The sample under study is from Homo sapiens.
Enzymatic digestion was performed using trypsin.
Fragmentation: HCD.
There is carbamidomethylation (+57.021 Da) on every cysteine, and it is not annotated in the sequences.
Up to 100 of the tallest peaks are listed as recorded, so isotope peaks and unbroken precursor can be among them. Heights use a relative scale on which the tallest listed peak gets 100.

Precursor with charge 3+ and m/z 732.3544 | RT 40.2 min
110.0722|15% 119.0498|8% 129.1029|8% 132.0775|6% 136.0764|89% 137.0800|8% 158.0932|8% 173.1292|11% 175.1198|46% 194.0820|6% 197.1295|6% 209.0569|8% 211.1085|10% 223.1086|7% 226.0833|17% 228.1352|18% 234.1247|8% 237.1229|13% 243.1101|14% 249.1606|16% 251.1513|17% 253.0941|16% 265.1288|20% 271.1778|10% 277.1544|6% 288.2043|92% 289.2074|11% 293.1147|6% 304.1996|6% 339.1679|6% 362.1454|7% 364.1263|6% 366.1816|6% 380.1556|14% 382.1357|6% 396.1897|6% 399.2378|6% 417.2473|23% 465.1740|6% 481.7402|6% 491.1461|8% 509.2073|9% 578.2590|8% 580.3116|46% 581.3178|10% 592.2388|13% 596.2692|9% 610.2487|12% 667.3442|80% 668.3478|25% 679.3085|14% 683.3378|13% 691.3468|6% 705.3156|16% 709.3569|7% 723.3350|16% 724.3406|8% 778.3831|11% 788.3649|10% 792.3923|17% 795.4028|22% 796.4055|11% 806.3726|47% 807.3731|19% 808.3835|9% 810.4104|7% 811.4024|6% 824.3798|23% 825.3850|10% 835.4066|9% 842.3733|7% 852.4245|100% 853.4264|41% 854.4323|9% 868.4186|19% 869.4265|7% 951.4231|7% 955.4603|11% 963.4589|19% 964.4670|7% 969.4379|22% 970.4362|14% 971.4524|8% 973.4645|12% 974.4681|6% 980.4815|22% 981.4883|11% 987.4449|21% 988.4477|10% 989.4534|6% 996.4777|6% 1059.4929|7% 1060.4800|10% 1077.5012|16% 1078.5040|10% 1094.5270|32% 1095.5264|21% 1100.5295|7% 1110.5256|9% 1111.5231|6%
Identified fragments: 175.1198 y1+ +R, 288.2043 y2+ +I, 417.2473 y3+ +E, 580.3116 y4+ +Y, 667.3442 y5+ +S, 795.4028 y6+ +Q, 852.4245 y7+ +G, 980.4815 y8+ +Q, 1094.5270 y9+ +N, 251.1513 b2+ +LH, 158.0932 y1-NH3+, 271.1778 y2-NH3+, 399.2378 y3-H2O+, 778.3831 y6-NH3+, 963.4589 y8-NH3+, 481.7402 y8-H2O++, 1077.5012 y9-NH3+, 691.3468 b12-H2O++, 228.1352 int LN, 243.1101 int NQ, 249.1606 int YL-CO, 277.1544 int YL, 293.1147 int YE, 110.0722 imm(H), 136.0764 imm(Y), 137.0800 imm(Y) isotope, 289.2074 y2+ isotope, 581.3178 y4+ isotope, 668.3478 y5+ isotope, 796.4055 y6+ isotope, 853.4264 y7+ isotope, 854.4323 y7+ 2nd isotope, 964.4670 y8-NH3+ isotope, 981.4883 y8+ isotope, 1078.5040 y9-NH3+ isotope, 1095.5264 y9+ isotope
Peptide call: LHEETLTYLNQGQSYEIR with an M+1 precursor
Reliability: 85%
Elemental formula: C96H148N26O33 | Intensity explained: 56% | Cleavages seen: 10 of 17 | Source protein: Transcription factor CP2-like protein 1 (TFCP2L1, Q9NZI6) | Organism: Homo sapiens | Residues whose order the peaks leave open: L1-H2, E3-L9